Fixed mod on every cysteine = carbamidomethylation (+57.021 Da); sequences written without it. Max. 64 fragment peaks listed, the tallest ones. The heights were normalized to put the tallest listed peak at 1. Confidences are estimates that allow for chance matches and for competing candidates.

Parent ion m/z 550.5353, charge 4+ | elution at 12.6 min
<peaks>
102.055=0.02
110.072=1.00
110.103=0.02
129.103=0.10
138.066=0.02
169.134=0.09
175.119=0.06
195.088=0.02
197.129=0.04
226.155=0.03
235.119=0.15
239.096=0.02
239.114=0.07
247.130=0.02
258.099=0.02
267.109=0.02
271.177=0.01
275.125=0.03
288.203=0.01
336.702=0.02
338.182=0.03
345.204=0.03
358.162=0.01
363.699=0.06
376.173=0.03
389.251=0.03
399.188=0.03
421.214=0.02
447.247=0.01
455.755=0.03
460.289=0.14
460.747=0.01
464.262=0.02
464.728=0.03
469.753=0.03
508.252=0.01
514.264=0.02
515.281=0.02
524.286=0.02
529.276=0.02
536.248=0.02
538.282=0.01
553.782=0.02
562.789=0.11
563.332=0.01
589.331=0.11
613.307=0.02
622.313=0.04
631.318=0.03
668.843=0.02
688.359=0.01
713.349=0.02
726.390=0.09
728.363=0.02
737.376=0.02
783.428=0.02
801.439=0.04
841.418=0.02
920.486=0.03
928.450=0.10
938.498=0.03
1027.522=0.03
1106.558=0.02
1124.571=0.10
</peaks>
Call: HPKTHVTHHPVSDHEATLR
Estimated confidence: 99%
Modifications: none
Molecular formula: C95H147N33O28
Calculated monoisotopic mass: 2198.1093 Da
Share of listed intensity explained: 89%
Bond coverage: 14 of 18
Observed mass: 2198.112 Da
Fragment matches:
<peaks>
102.055=0.02 imm E
110.072=1.00 imm H
110.103=0.02 unknown
129.103=0.10 unknown
138.066=0.02 unknown
169.134=0.09 PV-CO internal
175.119=0.06 y1
195.088=0.02 unknown
197.129=0.04 PV internal
226.155=0.03 PK internal
235.119=0.15 b2
239.096=0.02 unknown
239.114=0.07 TH internal
247.130=0.02 HH-CO internal
258.099=0.02 unknown
267.109=0.02 HE internal
271.177=0.01 y2-NH3
275.125=0.03 HH internal
288.203=0.01 y2
336.702=0.02 unknown
338.182=0.03 THV internal
345.204=0.03 b3-H2O
358.162=0.01 THH-H2O internal
363.699=0.06 y6 2+
376.173=0.03 THH internal
389.251=0.03 y3
399.188=0.03 PVSD internal
421.214=0.02 y7 2+
447.247=0.01 unknown
455.755=0.03 unknown
460.289=0.14 y4
460.747=0.01 b8-H2O 2+
464.262=0.02 b4
464.728=0.03 y8 2+
469.753=0.03 b8 2+
508.252=0.01 unknown
514.264=0.02 y9 2+
515.281=0.02 unknown
524.286=0.02 unknown
529.276=0.02 b9-H2O 2+
536.248=0.02 PVSDH internal
538.282=0.01 b9 2+
553.782=0.02 y10-H2O 2+
562.789=0.11 y10 2+
563.332=0.01 PKTHV internal
589.331=0.11 y5
613.307=0.02 unknown
622.313=0.04 y11-H2O 2+
631.318=0.03 y11 2+
668.843=0.02 unknown
688.359=0.01 unknown
713.349=0.02 unknown
726.390=0.09 y6
728.363=0.02 b13-H2O 2+
737.376=0.02 b13 2+
783.428=0.02 b7-H2O
801.439=0.04 b7
841.418=0.02 y7
920.486=0.03 b8-H2O
928.450=0.10 y8
938.498=0.03 b8
1027.522=0.03 y9
1106.558=0.02 y10-H2O
1124.571=0.10 y10
</peaks>

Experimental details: organism=Homo sapiens. Sample conditions: strain: EBV-transformed B-lymphoblastoid cell line; material: cells; medium: RPMI with 10% fetal calf serum; extract: HLA-DQ bound peptides, anti-DQ affinity purification and acid elution; method: nano-LC C18, Q Exactive data-dependent acquisition, positive mode. Fragmentation | HCD.